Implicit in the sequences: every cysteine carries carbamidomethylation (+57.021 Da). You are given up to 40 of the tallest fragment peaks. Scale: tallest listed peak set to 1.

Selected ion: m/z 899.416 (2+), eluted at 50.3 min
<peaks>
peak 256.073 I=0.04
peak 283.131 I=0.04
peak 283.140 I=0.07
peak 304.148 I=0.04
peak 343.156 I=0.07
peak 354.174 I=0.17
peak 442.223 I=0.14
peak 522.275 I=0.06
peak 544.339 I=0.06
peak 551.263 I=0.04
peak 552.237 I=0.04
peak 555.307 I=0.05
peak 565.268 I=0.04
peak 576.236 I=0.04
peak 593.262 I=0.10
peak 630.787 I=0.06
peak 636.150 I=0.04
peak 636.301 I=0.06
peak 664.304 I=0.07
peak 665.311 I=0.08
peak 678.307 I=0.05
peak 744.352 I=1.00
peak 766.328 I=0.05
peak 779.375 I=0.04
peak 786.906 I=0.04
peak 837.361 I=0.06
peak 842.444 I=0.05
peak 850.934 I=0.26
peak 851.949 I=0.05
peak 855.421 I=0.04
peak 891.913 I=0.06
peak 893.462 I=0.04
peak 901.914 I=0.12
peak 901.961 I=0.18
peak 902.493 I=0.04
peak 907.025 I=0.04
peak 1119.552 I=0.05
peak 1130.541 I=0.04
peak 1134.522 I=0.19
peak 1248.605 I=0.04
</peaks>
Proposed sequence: FYPGQAPSLAEDFAER - fairly high
Mods: none | Share of listed intensity explained: 49% | Cleavages seen: 6 of 15 | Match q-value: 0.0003 | Neutral mass: 1796.817 Da | Residues the ladder does not order: F1-Y2, P3-Q5, P7-L9, E11-D12, F13-R16
Annotation: a2 at 283.140 | PGQA internal at 354.174 | y4 at 522.275 | a5 at 565.268 | b5-NH3 at 576.236 | b5 at 593.262 | b6 at 664.304 | y14++ at 744.352 | y6 at 766.328 | y7 at 837.361 | y10 at 1134.522

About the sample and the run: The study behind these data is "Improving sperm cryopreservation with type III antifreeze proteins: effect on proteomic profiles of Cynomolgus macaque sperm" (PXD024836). The protease used was trypsin. The mass spectrometer used for acquisition was timsTOF Pro.